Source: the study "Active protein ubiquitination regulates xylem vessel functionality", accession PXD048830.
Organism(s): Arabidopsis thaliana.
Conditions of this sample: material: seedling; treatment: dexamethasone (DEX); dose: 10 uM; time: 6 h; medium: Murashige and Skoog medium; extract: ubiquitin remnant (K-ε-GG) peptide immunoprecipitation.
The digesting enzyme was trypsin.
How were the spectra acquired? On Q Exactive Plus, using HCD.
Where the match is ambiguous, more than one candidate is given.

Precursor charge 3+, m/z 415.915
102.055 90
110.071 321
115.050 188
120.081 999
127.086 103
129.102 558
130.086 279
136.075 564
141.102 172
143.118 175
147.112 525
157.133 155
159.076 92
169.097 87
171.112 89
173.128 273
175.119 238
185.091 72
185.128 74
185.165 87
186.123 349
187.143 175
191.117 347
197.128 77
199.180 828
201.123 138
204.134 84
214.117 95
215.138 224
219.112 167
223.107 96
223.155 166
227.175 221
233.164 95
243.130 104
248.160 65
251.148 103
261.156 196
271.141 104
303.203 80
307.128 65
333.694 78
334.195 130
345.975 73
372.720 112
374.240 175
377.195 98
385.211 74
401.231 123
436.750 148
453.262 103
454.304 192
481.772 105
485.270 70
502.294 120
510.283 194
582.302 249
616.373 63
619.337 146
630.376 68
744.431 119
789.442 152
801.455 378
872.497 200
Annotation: 147.11 [y1 +K]; 261.16 [y2 +N]; 374.24 [y3 +I]; 502.29 [b5]; 744.43 [b6 +K[GG]]; 372.72 [b6^2+]; 872.50 [b8 +AG]; 436.75 [b8^2+]; 129.10 [y1-18]; 130.09 [y1-17]; 485.27 [b5-17]
Matches: {"KSGKTK[GG]AGINK": "about even", "K[GG]SGKTKAGINK": "less likely", "KSGK[GG]TKAGINK": "less likely"}
These differ only in where the modification sits.
Observed mass: 1244.723 Da